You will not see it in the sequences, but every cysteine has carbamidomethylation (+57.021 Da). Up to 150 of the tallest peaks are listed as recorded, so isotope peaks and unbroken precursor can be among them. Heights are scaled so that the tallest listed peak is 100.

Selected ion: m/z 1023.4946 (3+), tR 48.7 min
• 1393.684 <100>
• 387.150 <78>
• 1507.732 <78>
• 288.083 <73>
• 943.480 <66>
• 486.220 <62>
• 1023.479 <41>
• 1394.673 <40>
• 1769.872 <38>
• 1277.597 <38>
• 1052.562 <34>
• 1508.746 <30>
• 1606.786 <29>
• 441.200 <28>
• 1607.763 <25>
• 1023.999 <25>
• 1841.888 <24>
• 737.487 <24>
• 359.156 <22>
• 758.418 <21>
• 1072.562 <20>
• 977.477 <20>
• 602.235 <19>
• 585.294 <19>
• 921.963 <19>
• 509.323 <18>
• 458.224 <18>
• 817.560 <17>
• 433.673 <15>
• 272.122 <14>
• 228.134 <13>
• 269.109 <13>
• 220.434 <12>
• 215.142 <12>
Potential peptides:
* DGDVVVLDGATGEAYVNPEDSVLEDYKAK, probable, 90%
Monoisotopic mass: 3067.4510 Da
Mass error: +3.6 ppm
Explained intensity: 54%
Protein's organism: Anaerostipes caccae
Precursor neutral mass: 3067.462 Da
Interpreted peaks: 1052.562 [y(9)], 1393.684 [y(12)], 1507.732 [y(13)], 1606.786 [y(14)], 1769.872 [y(15)], 288.083 [b(3)], 387.150 [b(4)], 486.220 [b(5)], 585.294 [b(6)], 359.156 [a(4)], 458.224 [a(5)], 272.122 [int(GDV)], 1508.746 [y(13) isotope]

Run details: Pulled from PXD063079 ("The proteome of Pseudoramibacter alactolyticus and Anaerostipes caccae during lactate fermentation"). Species listed for the study: Anaerostipes caccae and Pseudoramibacter alactolyticus. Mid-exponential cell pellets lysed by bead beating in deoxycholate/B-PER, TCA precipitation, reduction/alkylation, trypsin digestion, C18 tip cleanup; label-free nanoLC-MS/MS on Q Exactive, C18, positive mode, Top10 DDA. Digestion enzyme: trypsin. Spectra were acquired by HCD fragmentation; the instrument was Q Exactive.